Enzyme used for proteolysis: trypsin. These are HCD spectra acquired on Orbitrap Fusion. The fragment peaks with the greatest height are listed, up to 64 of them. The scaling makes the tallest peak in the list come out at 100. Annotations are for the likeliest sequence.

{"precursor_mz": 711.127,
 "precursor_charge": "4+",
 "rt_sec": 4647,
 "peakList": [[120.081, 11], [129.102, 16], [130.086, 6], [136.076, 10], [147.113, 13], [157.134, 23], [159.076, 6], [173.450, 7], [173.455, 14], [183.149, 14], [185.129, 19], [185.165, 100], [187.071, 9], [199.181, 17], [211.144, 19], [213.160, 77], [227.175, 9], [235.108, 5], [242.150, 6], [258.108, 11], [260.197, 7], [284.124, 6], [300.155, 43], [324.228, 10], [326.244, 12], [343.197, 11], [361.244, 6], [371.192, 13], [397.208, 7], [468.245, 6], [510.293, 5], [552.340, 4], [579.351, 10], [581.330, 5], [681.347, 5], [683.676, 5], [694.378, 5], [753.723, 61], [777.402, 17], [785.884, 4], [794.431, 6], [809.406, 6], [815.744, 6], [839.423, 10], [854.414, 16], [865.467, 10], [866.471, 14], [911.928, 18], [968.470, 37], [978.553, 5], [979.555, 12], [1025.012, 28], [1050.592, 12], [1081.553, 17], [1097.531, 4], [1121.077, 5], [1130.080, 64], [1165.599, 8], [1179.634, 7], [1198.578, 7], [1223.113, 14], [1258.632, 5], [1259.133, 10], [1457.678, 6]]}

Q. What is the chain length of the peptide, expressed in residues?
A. 25 residues in total.

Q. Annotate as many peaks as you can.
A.
- immonium F, 120.081
- y1-H2O, 129.102
- y1-NH3, 130.086
- y1, 147.113
- internal LA-CO, 157.134
- internal AD-CO, 159.076
- internal PL-CO, 183.149
- internal LA, 185.129
- a2, 185.165
- internal AD, 187.071
- internal LL-CO, 199.181
- internal PL, 211.144
- b2, 213.160
- internal LL, 227.175
- internal ADA, 258.108
- y2, 260.197
- internal DAP, 284.124
- internal LAD, 300.155
- internal PLI, 324.228
- b3, 326.244
- y3, 361.244
- internal DAPL, 397.208
- internal PLIID, 552.340
- y5, 579.351
- y17+++, 683.676
- y6, 694.378
- y19+++, 753.723
- y20+++, 777.402
- y13++, 785.884
- y7, 809.406
- y21+++, 815.744
- y22+++, 839.423
- y14++, 854.414
- y15++, 911.928
- y16++, 968.470
- y17++, 1025.012
- y18++, 1081.553
- y9, 1097.531
- y19-H2O++, 1121.077
- y19++, 1130.080
- y20++, 1165.599
- y10, 1198.578
- y21++, 1223.113
- y22++, 1258.632
- y22++ isotope, 1259.133
- y12, 1457.678

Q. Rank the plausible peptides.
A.
1) VLLADAPLIIDHLC[+57.0215]VTC[+57.0215]KDDFATLK, 0.99
Likely co-fragmented peptide: AGLEALAILEEYK [z=2] - b3 242.150, b4 371.192, y5 681.347, y6 794.431, y7 865.467, y8 978.553